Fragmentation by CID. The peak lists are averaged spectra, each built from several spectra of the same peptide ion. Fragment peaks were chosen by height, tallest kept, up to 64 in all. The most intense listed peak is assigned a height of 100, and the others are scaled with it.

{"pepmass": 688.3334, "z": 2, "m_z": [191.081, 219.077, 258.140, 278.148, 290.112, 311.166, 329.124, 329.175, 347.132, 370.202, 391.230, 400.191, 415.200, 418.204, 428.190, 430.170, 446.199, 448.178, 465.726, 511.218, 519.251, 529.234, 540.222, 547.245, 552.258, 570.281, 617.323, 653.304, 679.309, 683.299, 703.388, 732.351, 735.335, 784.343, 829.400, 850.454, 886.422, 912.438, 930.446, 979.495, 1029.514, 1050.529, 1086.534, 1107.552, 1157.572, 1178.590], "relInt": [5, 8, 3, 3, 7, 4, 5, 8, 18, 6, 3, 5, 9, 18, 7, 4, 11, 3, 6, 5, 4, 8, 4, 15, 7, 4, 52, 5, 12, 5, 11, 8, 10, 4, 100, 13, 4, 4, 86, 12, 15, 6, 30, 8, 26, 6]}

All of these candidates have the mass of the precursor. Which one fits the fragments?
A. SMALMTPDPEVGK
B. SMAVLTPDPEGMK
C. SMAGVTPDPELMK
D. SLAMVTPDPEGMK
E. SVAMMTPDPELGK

Chosen: C (SMAGVTPDPELMK). The b and y ions that match come to 5 for A, 6 for B, 16 for C, 2 for D and 1 for E.

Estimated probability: 99%
Fragment matches: y7 (829.400); y8 (930.446); y5 (617.323); y10 (1086.534); y11 (1157.572); a5 (418.204); b4 (347.132); b6 (547.245); y9 (1029.514); precursor-H2O++ (679.309); b5 (446.199); y7++ (415.200); b6-H2O (529.234); y6 (732.351); b2 (219.077); internal AGVT (329.175); b3 (290.112); internal PDPEL (552.258); b5-H2O (428.190); y8++ (465.726); internal PDPELM (683.299); b4-H2O (329.124); a2 (191.081); y8-H2O (912.438); y11-H2O++ (570.281); a6 (519.251); y3 (391.230); y2 (278.148); internal GVT (258.140)